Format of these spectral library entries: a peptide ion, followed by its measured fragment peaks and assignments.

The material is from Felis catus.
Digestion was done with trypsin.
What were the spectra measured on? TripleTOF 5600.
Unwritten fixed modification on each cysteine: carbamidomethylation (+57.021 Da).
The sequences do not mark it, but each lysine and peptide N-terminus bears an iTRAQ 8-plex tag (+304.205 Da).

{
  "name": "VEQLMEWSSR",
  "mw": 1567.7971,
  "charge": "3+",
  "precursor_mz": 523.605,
  "msms": [[102.057, 15], [104.053, 13, "M immonium"], [129.067, 11], [130.065, 20], [132.082, 12], [136.076, 21], [139.089, 15], [141.093, 11], [143.105, 23], [145.101, 22], [147.110, 17], [149.117, 18], [153.109, 28], [158.094, 24, "y1-17"], [159.091, 55, "W immonium"], [159.101, 11], [163.111, 9], [175.119, 54, "y1"], [183.150, 25], [201.184, 36], [203.184, 15], [205.192, 12], [219.194, 19], [221.124, 14], [223.203, 10], [229.119, 9], [246.126, 13], [249.126, 9], [271.181, 11], [274.122, 15], [288.206, 10], [305.211, 35, "cleaved tag"], [322.238, 11], [349.177, 13, "y3"], [376.239, 9], [404.280, 63, "b1"], [418.293, 18], [419.253, 100], [451.319, 20], [474.281, 9], [518.329, 9], [520.293, 29], [520.308, 20], [533.305, 19], [533.327, 29, "b2"], [535.254, 19, "y4"], [535.272, 23], [548.272, 30], [548.294, 92], [548.332, 9], [561.299, 20], [561.326, 23], [633.382, 10, "a3"], [661.361, 19], [661.381, 33, "b3"], [664.300, 29, "y5"], [664.328, 11], [708.384, 32], [774.464, 12, "b4"], [795.343, 19, "y6"], [809.422, 43], [809.460, 9], [810.443, 17], [904.494, 10]]
}
Match probability: 0.99

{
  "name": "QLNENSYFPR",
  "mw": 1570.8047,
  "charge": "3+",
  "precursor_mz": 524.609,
  "msms": [[102.057, 8, "E immonium"], [110.073, 21], [136.077, 44, "Y immonium"], [141.093, 9], [143.097, 9], [143.107, 8], [145.101, 13], [145.111, 9], [147.111, 8], [149.117, 8], [155.119, 8], [158.094, 12, "y1-17"], [163.102, 14], [166.000, 9], [175.121, 40, "y1"], [183.114, 24], [201.181, 27], [203.184, 12], [205.191, 14], [219.195, 17], [221.196, 7], [223.109, 8], [223.203, 10], [226.083, 14], [244.097, 10], [255.147, 35, "y2-17"], [272.172, 29, "y2"], [304.225, 7], [305.210, 18], [305.213, 34, "cleaved tag"], [322.238, 9], [340.158, 8], [362.235, 18], [376.248, 9], [405.273, 14, "a1"], [419.249, 88], [420.236, 8], [433.241, 11], [433.270, 100, "b1"], [434.281, 7], [451.316, 27], [466.200, 9], [468.271, 21], [504.340, 9], [517.307, 7], [529.332, 8, "b2-17"], [533.313, 8], [533.333, 8], [546.338, 7], [546.362, 10, "b2"], [564.404, 14], [582.304, 13, "y4"], [595.268, 8], [660.392, 17, "b3"], [669.316, 10], [669.342, 15, "y5"], [693.422, 7], [775.404, 8], [775.434, 8], [783.358, 10], [783.384, 19, "y6"], [894.408, 8, "y7-18"], [912.385, 7], [912.420, 8, "y7"]]
}
Match probability: 0.99

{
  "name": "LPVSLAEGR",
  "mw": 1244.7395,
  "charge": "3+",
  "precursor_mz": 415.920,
  "msms": [[112.088, 4, "R-17 immonium"], [132.978, 4], [134.993, 31], [136.076, 4], [139.087, 9], [141.096, 8], [143.100, 5], [143.111, 5], [145.106, 9], [147.111, 8], [149.117, 7], [153.109, 39], [155.081, 4], [156.114, 7], [158.093, 25, "y1-17"], [166.966, 31], [169.135, 16], [173.092, 3], [173.130, 13], [175.120, 46, "y1"], [183.112, 3], [187.145, 3], [188.152, 5], [192.158, 3], [197.130, 6], [201.087, 3], [201.125, 34], [201.184, 15], [203.184, 12], [205.190, 10], [215.117, 7, "y2-17"], [219.194, 8], [221.192, 4], [223.201, 5], [229.118, 7], [232.141, 17, "y2"], [238.146, 5], [266.150, 4, "internal-PVS-18"], [271.177, 9], [272.162, 5, "internal-SLA"], [284.162, 3, "internal-PVS"], [288.204, 100], [304.223, 16], [305.208, 10], [322.235, 16], [326.146, 3], [344.151, 5, "y3-17"], [361.186, 6, "y3"], [376.244, 21], [376.246, 5], [390.302, 9, "a1"], [403.226, 18], [418.292, 80, "b1"], [432.221, 19, "y4"], [445.271, 5], [451.269, 3], [451.309, 4], [479.257, 3], [516.311, 5], [545.301, 6, "y5"], [614.316, 3, "y6-18"], [631.332, 8], [632.335, 37, "y6"], [731.395, 6, "y7"]]
}
Match probability: 0.99

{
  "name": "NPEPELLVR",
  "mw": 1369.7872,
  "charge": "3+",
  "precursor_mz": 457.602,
  "msms": [[136.078, 5], [139.088, 3], [141.094, 2], [142.097, 2], [143.100, 3], [143.113, 2], [145.108, 4], [147.110, 3], [149.117, 2], [158.082, 2], [158.093, 3, "y1-17"], [159.090, 1], [160.091, 1], [162.093, 3], [163.100, 2], [175.119, 14, "y1"], [185.165, 2], [188.151, 2], [199.109, 22, "internal-PE-28"], [199.178, 2], [201.182, 5], [203.183, 2], [205.191, 3], [215.141, 2], [219.194, 2], [223.199, 2], [227.104, 32, "internal-PE"], [227.182, 2], [236.146, 2], [243.136, 3], [249.124, 4], [257.159, 5, "y2-17"], [274.188, 3, "y2"], [304.224, 3], [305.211, 8, "cleaved tag"], [305.216, 4], [307.095, 2], [322.233, 2], [340.172, 3], [340.190, 15], [362.236, 3], [370.238, 1, "y3-17"], [374.220, 3], [374.237, 4], [387.275, 3, "y3"], [391.256, 7, "a1"], [418.250, 5], [418.264, 2], [419.253, 100, "b1"], [425.275, 3], [451.317, 3], [453.269, 5, "internal-PELL"], [500.354, 17, "y4"], [516.295, 1], [552.339, 2, "internal-PELLV"], [611.383, 2, "y5-18"], [629.400, 9, "y5"], [637.399, 1], [645.346, 2, "b3"], [709.422, 2, "y6-17"], [726.424, 11], [726.449, 45, "y6"], [727.477, 5], [837.470, 2, "y7-18"]]
}
Match probability: 0.99

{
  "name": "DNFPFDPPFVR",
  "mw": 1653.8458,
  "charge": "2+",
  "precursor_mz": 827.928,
  "msms": [[136.077, 6], [139.087, 4], [141.094, 5], [143.106, 6], [145.105, 9], [147.109, 5], [149.119, 5], [175.118, 10, "y1"], [201.185, 10], [203.184, 4], [205.190, 3], [219.195, 10], [221.199, 3], [223.201, 4], [305.209, 8, "cleaved tag"], [344.165, 6], [354.215, 5], [404.278, 6], [418.293, 3], [420.237, 12, "b1"], [451.315, 14], [517.251, 4, "b2-17"], [518.317, 7, "y4"], [534.268, 4], [534.287, 4, "b2"], [541.229, 3], [543.241, 5], [545.241, 7], [598.327, 4, "y5-17"], [598.344, 6], [615.360, 100, "y5"], [616.383, 12], [653.354, 6, "a3"], [677.412, 3], [681.329, 6], [681.351, 16, "b3"], [681.382, 12], [780.407, 3], [780.419, 3], [780.437, 13], [780.469, 3], [781.431, 5], [781.465, 4], [859.511, 3], [861.532, 4], [893.508, 6], [893.531, 6], [1040.455, 5], [1040.490, 23, "b6"], [1040.537, 9], [1254.667, 7], [1254.702, 5], [1254.740, 4], [1334.684, 3], [1351.668, 5], [1351.700, 4], [1351.740, 42], [1351.777, 26], [1351.810, 13], [1352.647, 5], [1352.706, 21], [1655.801, 4], [1655.894, 19], [1655.951, 21]]
}
Match probability: 0.99

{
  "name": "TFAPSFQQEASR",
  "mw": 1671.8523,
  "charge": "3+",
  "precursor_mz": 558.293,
  "msms": [[127.087, 16], [136.076, 66], [139.086, 14], [141.098, 13], [143.102, 14], [145.106, 29], [149.118, 12], [155.081, 17], [157.097, 27], [158.092, 20, "y1-17"], [160.087, 12], [162.096, 19], [163.096, 14], [163.111, 12], [167.080, 15], [169.133, 16], [175.120, 78, "y1"], [185.093, 22], [201.183, 34], [203.184, 13], [217.176, 12], [219.192, 19], [305.211, 30, "cleaved tag"], [305.217, 12], [333.190, 30, "y3"], [362.227, 15], [371.239, 22], [374.236, 19], [388.241, 44], [388.259, 30], [404.267, 24], [404.286, 39], [406.261, 44, "b1"], [451.316, 29], [462.222, 19, "y4"], [462.246, 19], [507.324, 15], [514.296, 25], [518.324, 32], [525.334, 19, "a2"], [535.312, 23, "b2-18"], [553.313, 38], [553.337, 29, "b2"], [587.343, 13], [590.276, 18], [590.297, 21, "y5"], [596.353, 12], [596.371, 12, "a3"], [622.373, 13], [624.359, 72, "b3"], [624.391, 17], [698.347, 14], [698.386, 100], [701.308, 16, "y6-17"], [718.343, 16, "y6"], [718.369, 13], [811.442, 13], [829.411, 19], [830.363, 18], [865.416, 19, "y7"], [898.513, 15], [916.333, 13], [952.445, 33, "y8"], [1049.491, 13, "y9"]]
}
Match probability: 0.90